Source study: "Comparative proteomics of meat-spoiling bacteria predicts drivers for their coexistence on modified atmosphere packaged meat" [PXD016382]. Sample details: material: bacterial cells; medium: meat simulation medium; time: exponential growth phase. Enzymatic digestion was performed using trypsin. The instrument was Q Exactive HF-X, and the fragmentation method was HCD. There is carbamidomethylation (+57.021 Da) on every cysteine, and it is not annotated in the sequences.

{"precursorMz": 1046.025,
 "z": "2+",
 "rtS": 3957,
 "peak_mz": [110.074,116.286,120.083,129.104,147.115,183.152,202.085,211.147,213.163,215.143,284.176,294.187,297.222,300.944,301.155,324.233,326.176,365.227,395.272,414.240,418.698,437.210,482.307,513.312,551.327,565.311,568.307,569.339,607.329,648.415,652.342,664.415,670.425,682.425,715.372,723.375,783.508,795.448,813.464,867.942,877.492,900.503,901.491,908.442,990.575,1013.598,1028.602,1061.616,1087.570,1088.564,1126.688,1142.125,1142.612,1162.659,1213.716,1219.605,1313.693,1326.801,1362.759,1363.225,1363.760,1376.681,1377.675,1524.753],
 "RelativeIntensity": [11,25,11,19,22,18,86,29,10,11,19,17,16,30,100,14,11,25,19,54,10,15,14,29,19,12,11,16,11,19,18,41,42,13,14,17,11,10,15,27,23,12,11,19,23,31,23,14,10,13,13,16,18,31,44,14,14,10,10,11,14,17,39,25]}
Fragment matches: imm(H) 110.07; imm(F) 120.08; y(1)-H2O 129.10; y(1) 147.12; a(2) 215.14; y(2) 284.18; b(4)-H2O 437.21; b(5) 568.31; b(6) 715.37; y(7) 901.49; y(12) 1376.68
Candidates, best first:
* EIDPLFGTMADFEELVHK, probability 0.90
Modifications: none
Formula: C95H143N21O30S
Calculated monoisotopic mass: 2090.0030 Da
Backbone bonds with an ion: 5 of 17
From protein: Alpha,alpha-phosphotrehalase (treC, A0AAW9K4P6)
Position in protein: 68-85
Organism: Carnobacterium maltaromaticum
Precursor neutral mass: 2090.035 Da
Likely also present: SNVLVLDDPTNHLDLESITALNDGLIAFK (3+), giving b(2) 202.09; y(2) 294.19; b(3) 301.16; y(3) 365.23; b(4) 414.24; b(5) 513.31; y(6) 648.42; y(8) 877.49; y(9) 990.58; y(10) 1061.62; y(11) 1162.66